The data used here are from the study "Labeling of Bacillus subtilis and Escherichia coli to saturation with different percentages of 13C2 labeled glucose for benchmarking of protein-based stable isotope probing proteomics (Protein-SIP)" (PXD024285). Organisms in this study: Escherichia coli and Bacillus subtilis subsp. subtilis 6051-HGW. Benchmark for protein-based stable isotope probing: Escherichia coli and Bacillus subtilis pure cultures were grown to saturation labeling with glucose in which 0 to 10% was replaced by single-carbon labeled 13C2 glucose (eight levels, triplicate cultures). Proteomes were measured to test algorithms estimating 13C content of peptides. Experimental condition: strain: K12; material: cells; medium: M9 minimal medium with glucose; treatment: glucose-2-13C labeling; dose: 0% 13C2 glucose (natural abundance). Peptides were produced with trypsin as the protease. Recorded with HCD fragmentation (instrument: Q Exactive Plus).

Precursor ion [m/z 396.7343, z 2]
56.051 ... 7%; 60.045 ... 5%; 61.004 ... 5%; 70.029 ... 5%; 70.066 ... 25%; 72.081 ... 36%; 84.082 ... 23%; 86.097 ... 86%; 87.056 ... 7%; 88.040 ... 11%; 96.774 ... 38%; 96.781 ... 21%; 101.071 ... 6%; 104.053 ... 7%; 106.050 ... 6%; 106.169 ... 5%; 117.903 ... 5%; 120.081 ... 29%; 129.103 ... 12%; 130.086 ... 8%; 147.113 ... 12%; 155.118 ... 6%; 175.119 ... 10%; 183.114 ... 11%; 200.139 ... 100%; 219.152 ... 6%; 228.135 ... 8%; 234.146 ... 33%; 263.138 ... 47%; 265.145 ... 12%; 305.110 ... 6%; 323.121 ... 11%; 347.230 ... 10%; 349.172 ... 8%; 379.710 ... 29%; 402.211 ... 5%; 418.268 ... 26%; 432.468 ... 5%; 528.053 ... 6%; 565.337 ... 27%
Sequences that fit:
1. NLFALSK (prob. 0.99)
Modifications: none
Chemical formula: C37H61N9O10
Calculated monoisotopic mass: 791.4541 Da
Error: -0.1 ppm
Matched intensity: 53%
Cleavages seen: 5 of 6
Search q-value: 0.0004
Protein: HTH-type transcriptional regulator DicA (dicA, P06966)
Protein positions: 51-57
Neutral mass: 791.454 Da
Order taken from the database: N1-L2
Peak identities: 147.113: y1 +K, 234.146: y2 +S, 347.230: y3 +L, 418.268: y4 +A, 565.337: y5 +F, 228.135: b2 +NL, 129.103: y1-H2O, 130.086: y1-NH3, 87.056: a1, 200.139: a2, 60.045: imm(S), 84.082: imm(K-NH3), 86.097: imm(L/I), 120.081: imm(F)